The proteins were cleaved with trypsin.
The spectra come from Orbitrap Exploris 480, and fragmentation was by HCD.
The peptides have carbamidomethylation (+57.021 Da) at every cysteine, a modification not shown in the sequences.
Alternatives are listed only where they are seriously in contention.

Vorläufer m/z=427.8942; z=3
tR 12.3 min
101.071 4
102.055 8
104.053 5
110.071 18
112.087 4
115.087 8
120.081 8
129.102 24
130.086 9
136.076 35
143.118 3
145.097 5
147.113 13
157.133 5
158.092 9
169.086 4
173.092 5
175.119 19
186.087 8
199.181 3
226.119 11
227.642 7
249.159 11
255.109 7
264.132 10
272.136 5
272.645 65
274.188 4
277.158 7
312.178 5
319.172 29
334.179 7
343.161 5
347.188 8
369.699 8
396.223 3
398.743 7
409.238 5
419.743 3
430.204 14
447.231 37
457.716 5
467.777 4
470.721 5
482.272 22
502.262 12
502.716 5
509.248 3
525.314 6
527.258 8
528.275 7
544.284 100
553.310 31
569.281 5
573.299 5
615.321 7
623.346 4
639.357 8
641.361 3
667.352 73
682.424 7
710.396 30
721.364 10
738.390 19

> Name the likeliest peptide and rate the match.
DRPLANAPQGSR
ID confidence: high, 99%

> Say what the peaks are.
101.071: imm Q; 112.087: imm R-NH3; 158.092: y1-NH3; 175.119: y1; 186.087: int(AN); 226.119: int(PQ); 255.109: b2-NH3; 264.132: y5-NH3++; 272.136: b2; 272.645: y5++; 277.158: b5++; 319.172: y3; 334.179: b6++; 369.699: b7++; 396.223: int(PLAN); 430.204: y4-NH3; 447.231: y4; 482.272: b4; 525.314: a5; 527.258: y5-NH3; 544.284: y5; 553.310: b5; 615.321: y6; 639.357: a6; 667.352: b6; 710.396: a7; 721.364: b7-NH3; 738.390: b7

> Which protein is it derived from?
Aldehyde dehydrogenase (C0Q91_21180, A0A126Y6T8, Streptomyces albidoflavus), residues 41 to 52.